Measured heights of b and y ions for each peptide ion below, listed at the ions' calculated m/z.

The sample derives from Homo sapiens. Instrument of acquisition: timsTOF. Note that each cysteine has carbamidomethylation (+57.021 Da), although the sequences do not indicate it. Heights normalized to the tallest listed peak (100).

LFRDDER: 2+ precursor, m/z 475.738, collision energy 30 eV
m_z 304.162, rel 67, annotation y2+
m_z 417.261, rel 35, annotation b3+
m_z 419.188, rel 23, annotation y3+
m_z 532.288, rel 47, annotation b4+
m_z 534.215, rel 11, annotation y4+
m_z 647.315, rel 100, annotation b5+
m_z 690.317, rel 19, annotation y5+
m_z 776.357, rel 38, annotation b6+

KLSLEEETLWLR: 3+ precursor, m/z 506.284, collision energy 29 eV
m_z 442.302, rel 100, annotation b4+
m_z 474.282, rel 46, annotation y3+
m_z 571.345, rel 50, annotation b5+
m_z 587.366, rel 34, annotation y4+
m_z 688.414, rel 65, annotation y5+
m_z 700.388, rel 50, annotation b6+
m_z 817.457, rel 28, annotation y6+
m_z 829.430, rel 48, annotation b7+

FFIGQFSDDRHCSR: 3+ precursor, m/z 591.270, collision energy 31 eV
m_z 295.144, rel 14, annotation b2+
m_z 358.174, rel 53, annotation y5++
m_z 408.228, rel 27, annotation b3+
m_z 415.688, rel 18, annotation y6++
m_z 422.182, rel 19, annotation y3+
m_z 473.201, rel 24, annotation y7++
m_z 559.241, rel 18, annotation y4+
m_z 590.252, rel 25, annotation y9++
m_z 593.308, rel 6, annotation b5+
m_z 654.281, rel 21, annotation y10++
m_z 682.792, rel 100, annotation y11++
m_z 715.342, rel 20, annotation y5+
m_z 739.334, rel 95, annotation y12++
m_z 740.377, rel 20, annotation b6+
m_z 812.868, rel 40, annotation y13++
m_z 830.369, rel 15, annotation y6+
m_z 1364.576, rel 3, annotation y11+

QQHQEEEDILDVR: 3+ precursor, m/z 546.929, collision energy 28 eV
m_z 251.653, rel 41, annotation y4++
m_z 274.187, rel 35, annotation y2+
m_z 326.146, rel 43, annotation b5++
m_z 389.214, rel 98, annotation y3+
m_z 394.183, rel 14, annotation b3+
m_z 502.298, rel 50, annotation y4+
m_z 512.702, rel 100, annotation b8++
m_z 522.242, rel 35, annotation b4+
m_z 615.382, rel 59, annotation y5+
m_z 651.285, rel 63, annotation b5+
m_z 691.831, rel 35, annotation y11++
m_z 730.409, rel 29, annotation y6+
m_z 780.327, rel 12, annotation b6+
m_z 859.452, rel 17, annotation y7+
m_z 909.370, rel 36, annotation b7+
m_z 988.495, rel 26, annotation y8+
m_z 1024.397, rel 41, annotation b8+

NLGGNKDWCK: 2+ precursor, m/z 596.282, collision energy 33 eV
m_z 307.143, rel 65, annotation y2+
m_z 493.223, rel 37, annotation y3+
m_z 608.250, rel 35, annotation y4+
m_z 699.342, rel 30, annotation b7+
m_z 736.345, rel 35, annotation y5+
m_z 850.388, rel 34, annotation y6+
m_z 885.421, rel 31, annotation b8+
m_z 907.409, rel 16, annotation y7+
m_z 964.431, rel 100, annotation y8+

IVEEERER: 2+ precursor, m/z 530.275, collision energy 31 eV
m_z 304.162, rel 20, annotation y2+
m_z 342.202, rel 100, annotation b3+
m_z 460.263, rel 50, annotation y3+
m_z 589.305, rel 30, annotation y4+
m_z 756.389, rel 59, annotation b6+
m_z 847.390, rel 35, annotation y6+
m_z 885.431, rel 68, annotation b7+
m_z 946.459, rel 52, annotation y7+

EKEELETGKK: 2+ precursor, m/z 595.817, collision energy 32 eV
m_z 275.208, rel 46, annotation y2+
m_z 332.229, rel 55, annotation y3+
m_z 387.187, rel 67, annotation b3+
m_z 433.277, rel 30, annotation y4+
m_z 516.230, rel 45, annotation b4+
m_z 562.320, rel 41, annotation y5+
m_z 629.314, rel 38, annotation b5+
m_z 675.404, rel 57, annotation y6+
m_z 758.357, rel 66, annotation b6+
m_z 804.446, rel 45, annotation y7+
m_z 859.404, rel 29, annotation b7+
m_z 916.426, rel 15, annotation b8+
m_z 933.489, rel 100, annotation y8+
m_z 1044.521, rel 26, annotation b9+